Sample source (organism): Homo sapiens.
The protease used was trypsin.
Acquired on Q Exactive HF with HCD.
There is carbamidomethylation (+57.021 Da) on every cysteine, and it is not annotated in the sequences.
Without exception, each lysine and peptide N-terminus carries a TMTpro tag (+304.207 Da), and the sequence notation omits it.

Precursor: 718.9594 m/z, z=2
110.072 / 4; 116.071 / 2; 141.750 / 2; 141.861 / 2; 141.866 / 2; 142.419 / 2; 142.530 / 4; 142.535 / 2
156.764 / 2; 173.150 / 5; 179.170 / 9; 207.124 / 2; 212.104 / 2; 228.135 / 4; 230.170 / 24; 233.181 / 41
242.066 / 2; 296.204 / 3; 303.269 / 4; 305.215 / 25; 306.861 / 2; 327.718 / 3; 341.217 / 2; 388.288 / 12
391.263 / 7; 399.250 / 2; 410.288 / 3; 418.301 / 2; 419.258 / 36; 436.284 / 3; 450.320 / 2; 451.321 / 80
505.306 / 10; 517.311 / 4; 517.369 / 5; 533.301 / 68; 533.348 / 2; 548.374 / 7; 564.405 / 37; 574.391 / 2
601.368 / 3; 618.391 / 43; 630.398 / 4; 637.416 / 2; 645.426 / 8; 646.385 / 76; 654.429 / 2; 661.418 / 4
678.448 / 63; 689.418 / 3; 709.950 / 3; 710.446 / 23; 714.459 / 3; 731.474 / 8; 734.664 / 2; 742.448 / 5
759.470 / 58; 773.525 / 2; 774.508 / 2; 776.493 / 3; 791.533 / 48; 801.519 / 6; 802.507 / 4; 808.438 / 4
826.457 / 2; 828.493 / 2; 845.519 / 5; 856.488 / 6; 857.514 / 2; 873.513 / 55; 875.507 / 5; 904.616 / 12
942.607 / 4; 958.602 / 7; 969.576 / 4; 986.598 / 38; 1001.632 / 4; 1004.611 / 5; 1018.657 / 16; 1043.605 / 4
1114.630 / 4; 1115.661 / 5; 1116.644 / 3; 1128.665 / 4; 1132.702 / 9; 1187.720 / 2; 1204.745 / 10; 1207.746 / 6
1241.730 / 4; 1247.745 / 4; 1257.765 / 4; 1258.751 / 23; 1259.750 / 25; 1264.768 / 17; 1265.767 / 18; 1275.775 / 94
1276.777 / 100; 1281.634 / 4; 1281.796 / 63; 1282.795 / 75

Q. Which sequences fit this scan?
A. NNILNLK 99%

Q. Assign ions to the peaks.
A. 228.135 is NI internal | 305.215 is intact tag | 341.217 is NIL internal | 391.263 is a1 | 419.258 is b1 | 451.321 is y1 | 505.306 is a2 | 533.301 is b2 | 564.405 is y2 | 618.391 is a3 | 646.385 is b3 | 661.418 is y3-NH3 | 678.448 is y3 | 709.950 is parent-H2O 2+ | 710.446 is parent-NH3 2+ | 731.474 is a4 | 742.448 is b4-NH3 | 759.470 is b4 | 773.525 is y4-H2O | 774.508 is y4-NH3 | 791.533 is y4 | 845.519 is a5 | 856.488 is b5-NH3 | 873.513 is b5 | 904.616 is y5 | 958.602 is a6 | 969.576 is b6-NH3 | 986.598 is b6 | 1001.632 is y6-NH3 | 1018.657 is y6

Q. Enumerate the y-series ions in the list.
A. y1, y2, y3, y4, y5 and y6.

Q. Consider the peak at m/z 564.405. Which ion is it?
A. The annotation at m/z 564.405 is y2, which stands for the last 2 residues (LK), charge 1+.